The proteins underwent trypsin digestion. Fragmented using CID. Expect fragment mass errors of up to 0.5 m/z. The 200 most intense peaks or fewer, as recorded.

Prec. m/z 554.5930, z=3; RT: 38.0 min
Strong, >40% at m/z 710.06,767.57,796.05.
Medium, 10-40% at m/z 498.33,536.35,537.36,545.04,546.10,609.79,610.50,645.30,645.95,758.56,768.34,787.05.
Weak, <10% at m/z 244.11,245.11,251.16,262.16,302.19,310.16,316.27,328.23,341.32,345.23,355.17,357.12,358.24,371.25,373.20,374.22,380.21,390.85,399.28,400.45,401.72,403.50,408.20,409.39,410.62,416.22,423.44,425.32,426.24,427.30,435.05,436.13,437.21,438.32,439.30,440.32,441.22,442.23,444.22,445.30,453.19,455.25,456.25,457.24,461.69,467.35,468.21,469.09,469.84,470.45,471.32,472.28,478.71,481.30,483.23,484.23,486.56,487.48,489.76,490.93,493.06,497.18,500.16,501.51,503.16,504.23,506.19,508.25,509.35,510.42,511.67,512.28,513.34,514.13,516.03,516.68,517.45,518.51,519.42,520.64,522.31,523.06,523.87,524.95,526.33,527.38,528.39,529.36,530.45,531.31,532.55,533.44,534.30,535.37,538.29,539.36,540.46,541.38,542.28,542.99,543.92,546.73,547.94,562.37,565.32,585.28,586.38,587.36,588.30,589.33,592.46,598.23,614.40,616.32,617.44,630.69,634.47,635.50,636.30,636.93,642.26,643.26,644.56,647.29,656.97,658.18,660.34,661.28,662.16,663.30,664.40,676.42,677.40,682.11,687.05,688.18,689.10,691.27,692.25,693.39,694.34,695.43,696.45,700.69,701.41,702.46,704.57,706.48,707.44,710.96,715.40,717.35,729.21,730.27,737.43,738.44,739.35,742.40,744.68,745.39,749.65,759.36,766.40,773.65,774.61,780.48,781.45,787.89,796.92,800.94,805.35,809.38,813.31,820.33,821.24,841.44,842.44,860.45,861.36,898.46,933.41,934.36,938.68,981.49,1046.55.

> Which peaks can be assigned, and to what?
ion	m/z
b5	444.22
b6	545.04
y10²⁺	609.79
y11²⁺	645.30
y5	691.27
y12²⁺	710.06
b14²⁺ or y13-H2O²⁺	758.56
y13²⁺	767.57
y14-H2O²⁺	787.05
y14²⁺	796.05
y6	820.33
y6 isotope	821.24
y7	933.41
y7 isotope	934.36

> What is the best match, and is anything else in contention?
AGDEATALIEEHYDK (almost certain)

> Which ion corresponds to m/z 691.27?
It is y5 at m/z 691.27: the last 5 residues (EHYDK), charge 1+.

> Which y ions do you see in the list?
y5, y6, y7, y10, y11, y12, y13 and y14.

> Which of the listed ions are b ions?
b5 and b6.